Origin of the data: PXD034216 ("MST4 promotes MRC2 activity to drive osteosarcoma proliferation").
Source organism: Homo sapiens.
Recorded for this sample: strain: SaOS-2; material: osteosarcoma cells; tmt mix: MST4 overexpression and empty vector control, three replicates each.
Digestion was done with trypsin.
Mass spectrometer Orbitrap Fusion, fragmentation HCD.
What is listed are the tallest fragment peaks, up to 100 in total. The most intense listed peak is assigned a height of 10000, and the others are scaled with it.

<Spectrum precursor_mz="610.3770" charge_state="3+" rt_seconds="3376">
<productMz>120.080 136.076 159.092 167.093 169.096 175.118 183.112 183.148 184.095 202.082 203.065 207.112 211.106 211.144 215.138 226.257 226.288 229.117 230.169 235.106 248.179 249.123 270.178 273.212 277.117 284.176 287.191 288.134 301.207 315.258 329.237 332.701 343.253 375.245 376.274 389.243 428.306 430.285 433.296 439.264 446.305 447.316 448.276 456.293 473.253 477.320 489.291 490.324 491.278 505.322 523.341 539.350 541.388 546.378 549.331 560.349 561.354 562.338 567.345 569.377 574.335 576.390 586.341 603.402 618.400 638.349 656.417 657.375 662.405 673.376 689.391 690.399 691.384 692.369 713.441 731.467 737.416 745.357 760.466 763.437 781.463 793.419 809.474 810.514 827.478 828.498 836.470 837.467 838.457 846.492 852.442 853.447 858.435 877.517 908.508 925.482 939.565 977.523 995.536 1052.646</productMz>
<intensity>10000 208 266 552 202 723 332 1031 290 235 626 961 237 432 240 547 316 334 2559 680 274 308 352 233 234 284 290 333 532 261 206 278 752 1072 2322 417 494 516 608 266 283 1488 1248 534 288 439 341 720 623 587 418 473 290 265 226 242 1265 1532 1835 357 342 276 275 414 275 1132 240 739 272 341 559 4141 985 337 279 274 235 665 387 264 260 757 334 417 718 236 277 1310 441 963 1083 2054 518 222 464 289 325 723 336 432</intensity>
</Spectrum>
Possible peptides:
1. [+229.1629]-LSHPLLEQLLPALR - 0.90
Elemental formula: C82[13C]4H146N21[15N]O21; Calculated monoisotopic mass: 1828.1137 Da; Error: -2.5 ppm; Share of listed intensity explained: 16%; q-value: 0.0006; Source protein: Condensin-2 complex subunit G2 (NCAPG2, Q86XI2); Location: 452-465
Identified fragments: [(175.118, "y1 +R"), (456.293, "y4 +PAL"), (569.377, "y5 +L"), (810.514, "y7 +QL"), (939.565, "y8 +E"), (1052.646, "y9 +L"), (343.253, "b1 +[+229.1629]-L"), (430.285, "b2 +S"), (567.345, "b3 +H"), (284.176, "b3^2+"), (332.701, "b4^2+ +P"), (389.243, "b5^2+ +L"), (574.335, "b8^2+ +LEQ"), (439.264, "y4-NH3"), (549.331, "b3-H2O"), (315.258, "a1"), (539.350, "a3"), (230.169, "intact tag")]